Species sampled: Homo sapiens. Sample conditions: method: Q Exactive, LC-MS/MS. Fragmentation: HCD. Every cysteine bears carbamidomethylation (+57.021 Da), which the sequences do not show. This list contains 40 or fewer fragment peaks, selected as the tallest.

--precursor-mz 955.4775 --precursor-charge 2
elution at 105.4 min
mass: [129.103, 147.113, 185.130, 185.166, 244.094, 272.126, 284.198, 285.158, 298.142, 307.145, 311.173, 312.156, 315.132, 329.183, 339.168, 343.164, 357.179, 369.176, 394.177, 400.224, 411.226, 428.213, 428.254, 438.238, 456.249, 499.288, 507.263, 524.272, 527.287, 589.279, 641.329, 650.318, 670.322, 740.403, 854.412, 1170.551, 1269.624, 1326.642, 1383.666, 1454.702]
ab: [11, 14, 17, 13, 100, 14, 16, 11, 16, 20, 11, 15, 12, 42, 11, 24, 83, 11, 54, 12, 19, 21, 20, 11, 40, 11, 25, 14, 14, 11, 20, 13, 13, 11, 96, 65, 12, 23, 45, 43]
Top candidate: GDALVAGGVSQTPSYLSCK, almost certain
Mods: only the fixed ones; Theoretical neutral mass: 1908.9251 Da; Error: +8.0 ppm; Matched intensity: 80%; Species: Homo sapiens; Measured neutral mass: 1908.940 Da; Stretches of unproven order: G1-A3, S10-T12, P13-S14
Interpreted peaks:
- y1-H2O, 129.103
- y1, 147.113
- int(AL), 185.130
- b3, 244.094
- int(ALV), 284.198
- int(VAGG), 285.158
- y2, 307.145
- a4, 329.183
- b4-H2O, 339.168
- b4, 357.179
- y3, 394.177
- a5, 428.254
- b5-H2O, 438.238
- b5, 456.249
- a6, 499.288
- y4, 507.263
- b6, 527.287
- b8, 641.329
- y5, 670.322
- b9, 740.403
- y7, 854.412
- y10, 1170.551
- y11, 1269.624
- y12, 1326.642
- y13, 1383.666
- y14, 1454.702